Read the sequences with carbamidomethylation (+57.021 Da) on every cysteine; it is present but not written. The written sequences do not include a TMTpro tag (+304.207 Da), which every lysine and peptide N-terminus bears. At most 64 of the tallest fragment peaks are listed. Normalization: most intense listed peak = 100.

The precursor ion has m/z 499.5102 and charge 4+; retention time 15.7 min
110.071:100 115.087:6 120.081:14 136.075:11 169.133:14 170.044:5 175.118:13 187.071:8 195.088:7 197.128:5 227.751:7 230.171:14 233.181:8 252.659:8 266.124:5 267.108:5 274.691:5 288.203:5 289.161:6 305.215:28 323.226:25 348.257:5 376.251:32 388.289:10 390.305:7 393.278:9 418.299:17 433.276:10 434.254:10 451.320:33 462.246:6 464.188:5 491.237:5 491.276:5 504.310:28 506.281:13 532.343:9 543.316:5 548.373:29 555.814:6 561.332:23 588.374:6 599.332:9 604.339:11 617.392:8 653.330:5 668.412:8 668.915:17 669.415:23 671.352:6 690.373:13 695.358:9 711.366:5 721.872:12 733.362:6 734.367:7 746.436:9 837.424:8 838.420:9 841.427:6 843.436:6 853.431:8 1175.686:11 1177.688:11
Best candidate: AQGEPVAGHES[Phospho]PK, 98%
Modifications: phosphorylation on S11
Intensity explained: 53%
Bond coverage: 7 of 12
Protein: Protein transport protein Sec31A (SEC31A, O94979)
Taxon: Homo sapiens
Precursor neutral mass: 1994.012 Da
Peak identities: 110.071 -> immonium H; 169.133 -> internal PV-28; 187.071 -> internal GE; 195.088 -> internal GH; 197.128 -> internal PV; 266.124 -> internal AGH; 267.108 -> internal HE; 274.691 -> y2^2; 305.215 -> tag ion; 348.257 -> a1; 376.251 -> b1; 451.320 -> y1; 462.246 -> internal PVAGH; 491.237 -> y5^2; 504.310 -> b2; 506.281 -> y7-98^2; 543.316 -> b3-18; 548.373 -> y2; 555.814 -> y8-98^2; 561.332 -> b3; 604.339 -> y9-98^2; 617.392 -> y3-98; 653.330 -> y9^2; 690.373 -> b4; 746.436 -> y4-98

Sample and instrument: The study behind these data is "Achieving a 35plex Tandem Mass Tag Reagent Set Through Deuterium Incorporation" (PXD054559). The biological source of the sample is Homo sapiens. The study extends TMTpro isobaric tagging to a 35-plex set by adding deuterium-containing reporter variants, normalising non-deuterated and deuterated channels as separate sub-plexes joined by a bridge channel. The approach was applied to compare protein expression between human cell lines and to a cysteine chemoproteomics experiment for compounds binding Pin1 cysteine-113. Recorded for this sample: material: cells. Protein cleavage by trypsin. Fragmentation by HCD.